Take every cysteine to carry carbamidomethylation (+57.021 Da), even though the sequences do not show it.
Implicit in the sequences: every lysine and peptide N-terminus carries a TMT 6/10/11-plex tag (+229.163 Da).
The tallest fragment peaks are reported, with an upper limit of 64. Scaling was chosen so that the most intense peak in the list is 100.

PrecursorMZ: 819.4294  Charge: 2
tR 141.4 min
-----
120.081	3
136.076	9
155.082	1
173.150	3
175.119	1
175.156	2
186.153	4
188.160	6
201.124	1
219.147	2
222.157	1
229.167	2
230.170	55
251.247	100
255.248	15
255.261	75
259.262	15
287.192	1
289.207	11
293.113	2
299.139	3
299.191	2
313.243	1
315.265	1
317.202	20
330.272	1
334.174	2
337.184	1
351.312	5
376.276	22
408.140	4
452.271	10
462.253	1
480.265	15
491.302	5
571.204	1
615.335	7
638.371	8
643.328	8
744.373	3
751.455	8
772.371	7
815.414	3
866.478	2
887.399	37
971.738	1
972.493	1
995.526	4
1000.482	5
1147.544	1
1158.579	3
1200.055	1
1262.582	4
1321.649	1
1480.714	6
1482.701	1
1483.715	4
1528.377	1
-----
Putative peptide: SYYEDLFDK - 99%
Mods: only the fixed ones
Calculated mass: 1636.8390 Da
Precursor mass error: +3.2 ppm
Explained intensity: 49%
Backbone bonds with an ion: 8 of 8
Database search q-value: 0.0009
Peaks accounted for: [(230.170, "whole tag"), (887.399, "b5"), (376.276, "y1"), (317.202, "b1"), (480.265, "b2"), (289.207, "a1"), (452.271, "a2"), (136.076, "immonium Y"), (751.455, "y4"), (643.328, "b3"), (638.371, "y3"), (615.335, "a3"), (772.371, "b4"), (1000.482, "b6"), (491.302, "y2"), (408.140, "YED internal"), (1262.582, "b8"), (995.526, "y6"), (744.373, "a4"), (1158.579, "y7"), (120.081, "immonium F"), (866.478, "y5"), (972.493, "a6"), (1321.649, "y8"), (462.253, "b2-H2O"), (1147.544, "b7"), (571.204, "YYED internal")]

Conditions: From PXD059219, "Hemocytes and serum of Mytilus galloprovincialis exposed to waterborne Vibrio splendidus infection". The sample was obtained from Mytilus galloprovincialis. Conditions of this sample: run type: fraction series; material: hemocytes; tmt mix: 5 control and 5 Vibrio splendidus infected pools; fraction: high pH fraction 4. The sample was digested using trypsin. Measured on LTQ Orbitrap Elite.